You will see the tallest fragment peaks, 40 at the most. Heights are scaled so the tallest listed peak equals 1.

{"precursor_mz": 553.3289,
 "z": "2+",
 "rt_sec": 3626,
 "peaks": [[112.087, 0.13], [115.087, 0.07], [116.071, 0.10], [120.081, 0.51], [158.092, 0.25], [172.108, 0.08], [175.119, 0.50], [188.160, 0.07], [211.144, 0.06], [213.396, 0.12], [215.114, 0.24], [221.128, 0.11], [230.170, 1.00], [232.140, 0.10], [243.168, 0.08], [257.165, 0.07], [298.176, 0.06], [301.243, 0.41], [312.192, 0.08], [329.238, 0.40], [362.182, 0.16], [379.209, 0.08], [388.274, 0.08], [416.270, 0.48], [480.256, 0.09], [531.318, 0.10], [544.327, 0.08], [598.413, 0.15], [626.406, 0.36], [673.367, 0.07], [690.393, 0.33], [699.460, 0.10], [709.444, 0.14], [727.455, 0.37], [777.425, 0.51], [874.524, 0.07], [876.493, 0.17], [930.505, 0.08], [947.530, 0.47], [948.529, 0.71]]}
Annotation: {"y1 +R": 175.119, "y2 +G": 232.140, "y3 +F": 379.209, "y4 +T": 480.256, "y6 +PL": 690.393, "y7 +S": 777.425, "b1 +(tmt)-V": 329.238, "b2 +S": 416.270, "b4 +PL": 626.406, "b5 +T": 727.455, "b6 +F": 874.524, "y1-NH3": 158.092, "y2-NH3": 215.114, "y3-NH3": 362.182, "y6-NH3": 673.367, "b5-H2O": 709.444, "a1": 301.243, "a2": 388.274, "a4": 598.413, "a5": 699.460, "precursor-H2O 2+": 544.327, "PL internal": 211.144, "SPL internal": 298.176, "PLT internal": 312.192, "imm. R-NH3": 112.087, "imm. F": 120.081, "intact tag": 230.170}
Proposed peptide: (tmt)-VSPLTFGR (near certain)
Calculated monoisotopic mass: 1104.6494 Da
Bond coverage: 6 of 7
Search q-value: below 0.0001
Protein: Caveolae associated protein 2 (CAVIN2, A0A9L0RPJ3)
Protein positions: 292-299
Order not fixed by the main ion series: P3-L4

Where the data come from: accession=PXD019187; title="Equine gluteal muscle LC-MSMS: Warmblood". The sample originates from Equus caballus. Snap-frozen gluteal muscle in RIPA buffer; FASP trypsin digest; C18 desalting; TMT10 labelling, pooled; OFFGEL fractionation into 12 fractions; EASY-nLC 1200 C18 nano-LC; Q Exactive HF-X, top 20 HCD. Experimental condition: strain: Warmblood; material: gluteus medius muscle; mixed groups: myofibrillar myopathy and control horses in one TMT10 set; extract: RIPA buffer protein extract, tryptic peptides. Peptides were produced with trypsin as the protease.